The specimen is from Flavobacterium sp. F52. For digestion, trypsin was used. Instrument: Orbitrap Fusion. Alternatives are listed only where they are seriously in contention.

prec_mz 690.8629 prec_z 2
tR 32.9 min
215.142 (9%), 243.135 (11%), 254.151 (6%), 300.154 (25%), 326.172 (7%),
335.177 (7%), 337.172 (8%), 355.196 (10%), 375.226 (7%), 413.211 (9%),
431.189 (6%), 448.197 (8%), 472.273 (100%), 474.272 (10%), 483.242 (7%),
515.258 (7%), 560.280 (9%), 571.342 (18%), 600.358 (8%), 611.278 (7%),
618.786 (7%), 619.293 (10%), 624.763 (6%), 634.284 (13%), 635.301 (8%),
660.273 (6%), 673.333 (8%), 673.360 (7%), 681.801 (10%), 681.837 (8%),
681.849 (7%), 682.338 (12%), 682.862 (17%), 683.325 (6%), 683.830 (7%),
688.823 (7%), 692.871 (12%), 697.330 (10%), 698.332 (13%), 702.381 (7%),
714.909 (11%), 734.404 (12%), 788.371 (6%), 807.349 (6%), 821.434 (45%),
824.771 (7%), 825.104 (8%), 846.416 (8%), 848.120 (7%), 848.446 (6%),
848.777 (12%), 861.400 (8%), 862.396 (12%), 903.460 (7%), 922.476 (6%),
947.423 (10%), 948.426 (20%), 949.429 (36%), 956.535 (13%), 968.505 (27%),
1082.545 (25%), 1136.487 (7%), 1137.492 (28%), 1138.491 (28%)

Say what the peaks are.
y3+ = 375.226; y4+ = 472.273; y5+ = 571.342; y6+ = 734.404; y7+ = 821.434; y8+ = 968.505; y9+ = 1082.545; b4+ = 413.211; b5+ = 560.280; parent-H2O++ = 681.849; parent-NH3++ = 682.338

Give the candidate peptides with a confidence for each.
ANINFSYVPVEK (0.99)

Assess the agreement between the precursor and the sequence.
From the calculated m/z, 690.8615, an error of +2.0 ppm follows.

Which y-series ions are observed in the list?
y3, y4, y5, y6, y7, y8 and y9.

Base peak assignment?
Ion y4+ is the peak at m/z 472.273: the last 4 residues (PVEK), charge 1+.

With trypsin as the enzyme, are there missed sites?
None.